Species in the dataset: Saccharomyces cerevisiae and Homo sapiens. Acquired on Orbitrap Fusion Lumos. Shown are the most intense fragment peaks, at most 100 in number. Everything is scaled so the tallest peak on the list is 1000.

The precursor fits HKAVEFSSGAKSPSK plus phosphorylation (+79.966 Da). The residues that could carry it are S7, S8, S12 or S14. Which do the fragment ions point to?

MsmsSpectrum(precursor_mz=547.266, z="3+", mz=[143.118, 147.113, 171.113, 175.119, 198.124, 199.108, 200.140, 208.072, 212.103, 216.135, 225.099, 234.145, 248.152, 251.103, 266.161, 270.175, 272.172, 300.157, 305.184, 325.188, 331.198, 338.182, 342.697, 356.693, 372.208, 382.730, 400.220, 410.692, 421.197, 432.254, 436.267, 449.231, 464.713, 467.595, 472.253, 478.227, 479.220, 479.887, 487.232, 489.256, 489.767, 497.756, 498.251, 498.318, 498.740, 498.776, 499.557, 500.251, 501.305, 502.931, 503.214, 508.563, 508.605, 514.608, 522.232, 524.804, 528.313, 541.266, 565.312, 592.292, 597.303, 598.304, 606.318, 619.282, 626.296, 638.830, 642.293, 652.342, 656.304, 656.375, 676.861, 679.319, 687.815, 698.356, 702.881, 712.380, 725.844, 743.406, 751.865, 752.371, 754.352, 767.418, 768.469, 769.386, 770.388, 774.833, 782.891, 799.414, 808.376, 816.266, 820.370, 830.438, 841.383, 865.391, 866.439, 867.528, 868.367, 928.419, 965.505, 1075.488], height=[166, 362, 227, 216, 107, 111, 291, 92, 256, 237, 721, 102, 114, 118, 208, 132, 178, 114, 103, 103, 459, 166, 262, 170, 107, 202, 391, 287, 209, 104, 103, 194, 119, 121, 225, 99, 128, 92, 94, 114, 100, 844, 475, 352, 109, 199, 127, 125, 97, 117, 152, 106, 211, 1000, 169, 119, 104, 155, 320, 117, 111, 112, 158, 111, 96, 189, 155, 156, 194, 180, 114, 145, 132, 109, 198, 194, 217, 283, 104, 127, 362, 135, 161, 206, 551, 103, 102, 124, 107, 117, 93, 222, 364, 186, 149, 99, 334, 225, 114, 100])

Site = S12; peptide = HKAVEFSSGAKS(ph)PSK. The evidence from y2+ at 234.145 and y3+ at 331.198 fits S12 and not S14. The site that agrees with y5+ at 626.296 and y7+ at 754.352 is S12 and not S8. Take y8++ at 421.197, y7+ at 754.352 and y8+ at 841.383: this evidence fits S12 and not S7.

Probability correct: 0.99
Annotation: 514.61 parent-H3PO4+++ | 331.20 y3+ | 841.38 y8+ | 147.11 y1+ | 754.35 y7+ | 565.31 b5+ | 743.41 y8-H3PO4+ | 216.14 y2-H2O+ | 928.42 y9+ | 830.44 y9-H3PO4+ | 421.20 y8++ | 266.16 b2+ | 702.88 y14-H3PO4++ | 712.38 b6+ | 638.83 y13-H3PO4++ | 656.38 y7-H3PO4+ | 356.69 b6++ | 606.32 b12-H3PO4++ | 541.27 parent-H2O+++ | 679.32 y6-H2O+ | 687.82 y13++ | 752.37 y14++ 13C | 799.41 b7+ | 464.71 y9++ | 248.15 b2-H2O+ | 489.26 y10-H3PO4++ | 300.16 internal AVE | 698.36 b14-H3PO4++ | 372.21 y8-H3PO4++ | 751.87 y14++ | 528.31 y5-H3PO4+ | 436.27 b4+ | 234.15 y2+ | 1075.49 y10+ | 626.30 y5+